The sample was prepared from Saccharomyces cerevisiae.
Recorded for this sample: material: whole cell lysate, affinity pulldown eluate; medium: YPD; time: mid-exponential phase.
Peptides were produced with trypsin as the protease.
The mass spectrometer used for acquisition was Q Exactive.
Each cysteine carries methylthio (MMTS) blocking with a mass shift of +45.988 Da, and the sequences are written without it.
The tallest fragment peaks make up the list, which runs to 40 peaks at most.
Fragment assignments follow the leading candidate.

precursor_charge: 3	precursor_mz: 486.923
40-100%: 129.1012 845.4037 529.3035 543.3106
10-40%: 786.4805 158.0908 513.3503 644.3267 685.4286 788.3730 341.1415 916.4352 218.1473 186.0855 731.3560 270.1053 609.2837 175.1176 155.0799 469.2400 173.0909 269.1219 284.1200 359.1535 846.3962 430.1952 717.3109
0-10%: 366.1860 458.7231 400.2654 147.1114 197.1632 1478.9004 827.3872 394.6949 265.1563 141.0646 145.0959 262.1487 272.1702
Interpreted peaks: 147.1114 = y1, 400.2654 = y3, 529.3035 = y4, 265.1563 = y4^2, 644.3267 = y5, 731.3560 = y6, 366.1860 = y6^2, 788.3730 = y7, 394.6949 = y7^2, 845.4037 = y8, 916.4352 = y9, 458.7231 = y9^2, 609.2837 = y12^2, 543.3106 = b5, 129.1012 = y1-H2O, 827.3872 = y8-H2O, 186.0855 = int(AGG), 359.1535 = int(TEAG)
Peptide: KLATEAGGSDERPK
Chance of being right: 99%
Could also be: none close
Intensity explained: 56%
Bond coverage: 9 of 13
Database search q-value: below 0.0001
Species: Saccharomyces cerevisiae
Measured neutral mass: 1457.747 Da
Residues the ladder does not order: K1-L2, A3-E5, R12-P13